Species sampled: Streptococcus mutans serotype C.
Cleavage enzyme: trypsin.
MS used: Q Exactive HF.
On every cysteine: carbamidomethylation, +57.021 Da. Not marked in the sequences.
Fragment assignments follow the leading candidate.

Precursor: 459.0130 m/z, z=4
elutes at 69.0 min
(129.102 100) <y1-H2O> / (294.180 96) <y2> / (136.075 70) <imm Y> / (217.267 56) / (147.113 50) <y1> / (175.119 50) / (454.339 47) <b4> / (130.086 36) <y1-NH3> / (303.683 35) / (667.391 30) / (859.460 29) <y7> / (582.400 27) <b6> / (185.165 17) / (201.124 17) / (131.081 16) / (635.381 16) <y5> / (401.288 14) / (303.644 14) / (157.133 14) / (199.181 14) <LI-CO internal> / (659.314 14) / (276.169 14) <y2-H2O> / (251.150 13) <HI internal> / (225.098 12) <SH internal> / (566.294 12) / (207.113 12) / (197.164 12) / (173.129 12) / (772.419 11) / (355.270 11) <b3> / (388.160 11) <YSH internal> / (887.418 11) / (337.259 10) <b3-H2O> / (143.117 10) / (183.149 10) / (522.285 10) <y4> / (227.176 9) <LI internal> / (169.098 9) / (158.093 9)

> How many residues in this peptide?
The peptide has 17 residues.

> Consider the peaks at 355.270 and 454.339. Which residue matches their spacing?
The spacing of 99.069 matches valine (V), whose residue mass is 99.068.

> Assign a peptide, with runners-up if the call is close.
KLIVAGASAYSHIIDFK [near certain]

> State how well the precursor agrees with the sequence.
The mass error is +1.8 ppm, as the calculated m/z is 459.0122.

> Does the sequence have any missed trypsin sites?
Missed cleavages: 1; C-terminal to K1.